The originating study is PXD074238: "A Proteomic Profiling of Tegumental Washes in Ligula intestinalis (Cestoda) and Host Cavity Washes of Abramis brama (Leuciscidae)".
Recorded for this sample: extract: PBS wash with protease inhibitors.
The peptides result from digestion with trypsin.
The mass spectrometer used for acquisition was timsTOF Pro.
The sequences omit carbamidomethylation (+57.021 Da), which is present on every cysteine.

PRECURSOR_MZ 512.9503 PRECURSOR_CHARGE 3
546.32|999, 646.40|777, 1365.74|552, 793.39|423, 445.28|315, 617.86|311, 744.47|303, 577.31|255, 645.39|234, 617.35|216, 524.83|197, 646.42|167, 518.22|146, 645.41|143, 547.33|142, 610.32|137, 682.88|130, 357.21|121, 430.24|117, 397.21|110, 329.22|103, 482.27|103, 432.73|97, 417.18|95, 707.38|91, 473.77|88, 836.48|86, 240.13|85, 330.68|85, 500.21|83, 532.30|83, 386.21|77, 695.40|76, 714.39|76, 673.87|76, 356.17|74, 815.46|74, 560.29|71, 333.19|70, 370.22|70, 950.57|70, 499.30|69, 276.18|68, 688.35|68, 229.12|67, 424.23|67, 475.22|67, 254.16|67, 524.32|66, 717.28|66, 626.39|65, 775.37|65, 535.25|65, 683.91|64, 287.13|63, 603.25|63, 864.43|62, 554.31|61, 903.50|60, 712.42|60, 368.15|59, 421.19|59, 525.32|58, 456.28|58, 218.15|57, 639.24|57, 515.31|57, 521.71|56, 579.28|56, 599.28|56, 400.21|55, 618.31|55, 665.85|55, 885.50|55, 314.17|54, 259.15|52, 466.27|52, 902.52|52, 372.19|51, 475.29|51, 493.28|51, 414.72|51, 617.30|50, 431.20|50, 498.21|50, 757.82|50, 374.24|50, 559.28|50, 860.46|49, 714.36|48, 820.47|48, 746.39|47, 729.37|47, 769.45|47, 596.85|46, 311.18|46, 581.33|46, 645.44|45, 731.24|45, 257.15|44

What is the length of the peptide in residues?
Number of residues: 14.

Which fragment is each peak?
y3 (374.24) | y4 (445.28) | y5 (546.32) | y6 (645.39) | y7 (744.47) | y10^2 (554.31) | y13^2 (695.40) | b3 (333.19) | b4 (430.24) | b5 (577.31) | b7 (793.39) | y3-NH3 (357.21) | b5-NH3 (560.29) | b6-H2O^2 (330.68) | b7-H2O (775.37) | internal TAN (287.13) | internal VTAN (386.21)

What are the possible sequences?
FKGPFTDVVTANLK [99%]